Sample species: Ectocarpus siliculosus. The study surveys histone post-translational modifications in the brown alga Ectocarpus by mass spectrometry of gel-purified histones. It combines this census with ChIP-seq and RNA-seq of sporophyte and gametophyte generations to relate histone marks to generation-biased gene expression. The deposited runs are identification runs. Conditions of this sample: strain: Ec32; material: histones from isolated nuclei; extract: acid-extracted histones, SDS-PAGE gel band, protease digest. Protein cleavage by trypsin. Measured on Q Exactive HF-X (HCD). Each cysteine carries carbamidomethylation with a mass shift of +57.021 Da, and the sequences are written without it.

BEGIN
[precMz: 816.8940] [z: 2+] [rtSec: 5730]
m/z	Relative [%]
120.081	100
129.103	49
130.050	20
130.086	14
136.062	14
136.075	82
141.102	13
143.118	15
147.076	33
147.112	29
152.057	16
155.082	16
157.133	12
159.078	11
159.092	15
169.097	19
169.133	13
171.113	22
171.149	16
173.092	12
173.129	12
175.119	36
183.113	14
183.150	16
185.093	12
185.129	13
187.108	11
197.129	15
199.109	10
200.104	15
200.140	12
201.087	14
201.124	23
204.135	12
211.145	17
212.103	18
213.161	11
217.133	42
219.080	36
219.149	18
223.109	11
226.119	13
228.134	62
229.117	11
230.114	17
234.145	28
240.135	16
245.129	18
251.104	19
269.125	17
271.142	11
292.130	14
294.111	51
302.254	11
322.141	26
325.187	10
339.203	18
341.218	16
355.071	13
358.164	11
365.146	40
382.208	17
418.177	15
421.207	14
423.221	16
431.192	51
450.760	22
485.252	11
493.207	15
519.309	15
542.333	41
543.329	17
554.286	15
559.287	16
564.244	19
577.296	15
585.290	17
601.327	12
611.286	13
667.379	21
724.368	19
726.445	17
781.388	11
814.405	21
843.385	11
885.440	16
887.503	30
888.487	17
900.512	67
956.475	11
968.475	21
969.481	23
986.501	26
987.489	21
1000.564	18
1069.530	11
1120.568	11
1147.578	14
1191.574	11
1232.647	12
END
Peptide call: LNLEDIEEIAQAM[Oxidation]Q - 90%
PTMs: oxidation on M13
Chemical formula: C68H113N17O27S
Share of listed intensity explained: 15%
Cleavages seen: 8 of 13
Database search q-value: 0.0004
Protein match: Uncharacterized protein (Esi_0119_0080, D7FID4)
Residues: 139-152
Neutral mass: 1631.773 Da
Fragment matches: y1-NH3+ at 130.050 | y1+ at 147.076 | a2+ at 200.140 | b2+ at 228.134 | y2-CH4SO+ at 230.114 | y2+ at 294.111 | b3+ at 341.218 | y3+ at 365.146 | y4+ at 493.207 | y5+ at 564.244 | b5+ at 585.290